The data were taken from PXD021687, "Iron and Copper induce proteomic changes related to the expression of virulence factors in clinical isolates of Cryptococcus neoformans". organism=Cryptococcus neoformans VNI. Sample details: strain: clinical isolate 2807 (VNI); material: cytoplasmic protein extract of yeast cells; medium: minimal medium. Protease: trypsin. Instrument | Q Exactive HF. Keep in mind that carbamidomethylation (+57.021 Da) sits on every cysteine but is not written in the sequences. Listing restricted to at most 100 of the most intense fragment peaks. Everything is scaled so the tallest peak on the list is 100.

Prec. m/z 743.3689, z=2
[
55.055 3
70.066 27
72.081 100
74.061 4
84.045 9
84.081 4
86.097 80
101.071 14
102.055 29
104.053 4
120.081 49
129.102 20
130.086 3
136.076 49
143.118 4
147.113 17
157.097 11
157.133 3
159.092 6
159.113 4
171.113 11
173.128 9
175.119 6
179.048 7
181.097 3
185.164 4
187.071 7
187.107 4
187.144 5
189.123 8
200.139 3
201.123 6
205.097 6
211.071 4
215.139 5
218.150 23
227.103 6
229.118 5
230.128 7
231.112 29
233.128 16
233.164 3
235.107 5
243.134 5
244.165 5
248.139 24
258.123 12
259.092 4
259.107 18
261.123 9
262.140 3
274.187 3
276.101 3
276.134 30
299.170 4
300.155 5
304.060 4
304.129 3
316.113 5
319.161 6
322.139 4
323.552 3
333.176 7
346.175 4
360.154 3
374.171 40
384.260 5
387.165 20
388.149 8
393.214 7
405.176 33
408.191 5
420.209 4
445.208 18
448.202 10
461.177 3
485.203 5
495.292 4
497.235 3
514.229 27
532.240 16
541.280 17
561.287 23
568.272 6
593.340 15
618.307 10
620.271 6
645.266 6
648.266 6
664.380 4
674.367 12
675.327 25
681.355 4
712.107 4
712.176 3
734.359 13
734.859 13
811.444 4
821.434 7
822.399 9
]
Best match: QFEPYFILDDAK (99%)
Modified residues: none
Calculated mass: 1484.7187 Da
Share of listed intensity explained: 57%
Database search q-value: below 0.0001
Source protein: Phosphotransferase (CNAG_03769, J9VNK3)
Measured neutral mass: 1484.723 Da
Marked peaks: immonium P at 70.066, immonium E-H2O at 84.045, immonium K-NH3 at 84.081, immonium L/I at 86.097, a1 at 101.071, immonium E at 102.055, immonium F at 120.081, y1-H2O at 129.102, y1-NH3 at 130.086, immonium Y at 136.076, y1 at 147.113, DA internal at 187.071, y2-H2O at 200.139, y2-NH3 at 201.123, y2 at 218.150, EP internal at 227.103, LD internal at 229.118, PY-CO internal at 233.128, a2 at 248.139, b2-H2O at 258.123, b2-NH3 at 259.107, PY internal at 261.123, b2 at 276.134, y3 at 333.176, FEP internal at 374.171, b3-H2O at 387.165, b3-NH3 at 388.149, b3 at 405.176, PYF internal at 408.191, y4 at 448.202, b4-NH3 at 485.203, y9(2+) at 541.280, y5 at 561.287, b5-NH3 at 648.266, y6 at 674.367, p-H2O(2+) at 734.359, p-NH3(2+) at 734.859, y7 at 821.434